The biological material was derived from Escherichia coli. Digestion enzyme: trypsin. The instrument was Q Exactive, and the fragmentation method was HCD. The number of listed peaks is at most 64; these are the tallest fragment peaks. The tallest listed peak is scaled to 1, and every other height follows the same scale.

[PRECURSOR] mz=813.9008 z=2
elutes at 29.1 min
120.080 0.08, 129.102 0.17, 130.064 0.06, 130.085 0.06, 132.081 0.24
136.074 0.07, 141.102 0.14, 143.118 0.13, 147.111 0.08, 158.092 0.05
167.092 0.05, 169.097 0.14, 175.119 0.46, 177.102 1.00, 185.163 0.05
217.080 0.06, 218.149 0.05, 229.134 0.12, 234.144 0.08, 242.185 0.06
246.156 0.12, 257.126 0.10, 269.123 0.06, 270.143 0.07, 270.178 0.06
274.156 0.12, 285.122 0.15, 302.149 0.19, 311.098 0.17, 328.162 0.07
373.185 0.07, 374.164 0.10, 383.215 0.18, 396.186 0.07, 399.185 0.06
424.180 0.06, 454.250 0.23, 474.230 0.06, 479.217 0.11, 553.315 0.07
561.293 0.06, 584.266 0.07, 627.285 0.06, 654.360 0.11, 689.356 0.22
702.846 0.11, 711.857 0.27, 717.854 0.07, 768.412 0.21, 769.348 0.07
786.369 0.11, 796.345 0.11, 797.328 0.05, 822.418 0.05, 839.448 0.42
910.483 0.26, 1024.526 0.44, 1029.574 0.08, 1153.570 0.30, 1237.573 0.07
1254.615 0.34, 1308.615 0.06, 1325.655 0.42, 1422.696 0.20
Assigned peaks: {"y1 +R": 175.119, "y2 +A": 246.156, "y3 +H": 383.215, "y4 +A": 454.250, "y5 +V": 553.315, "y6 +T": 654.360, "y7 +N": 768.412, "y8 +A": 839.448, "y9 +A": 910.483, "y10 +N": 1024.526, "y11 +E": 1153.570, "y12 +T": 1254.615, "y13 +A": 1325.655, "y14 +P": 1422.696, "y14^2+": 711.857, "b2 +[Carbamidomethyl]-FP": 302.149, "b3 +A": 373.185, "b4 +T": 474.230, "y1-17": 158.092, "y8-17": 822.418, "y13-17": 1308.615, "y14-18^2+": 702.846, "a1": 177.102, "a2": 274.156, "PA-28 internal": 141.102, "PA internal": 169.097, "NAA internal": 257.126, "PAT internal": 270.143, "PATE internal": 399.185, "PATENA internal": 584.266, "Imm-F": 120.080}
Peptide matches:
* [Carbamidomethyl]-FPATENAANTVAHAR, 85%
Chemical formula: C69H107N23O23
Error: -2.4 ppm
Explained intensity: 68%
Backbone bonds with an ion: 14 of 14
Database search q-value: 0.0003
Protein: Phospho-2-dehydro-3-deoxyheptonate aldolase, Phe-sensitive (aroG, P0AB92)
Taxon: Escherichia coli
Stretches of unproven order: none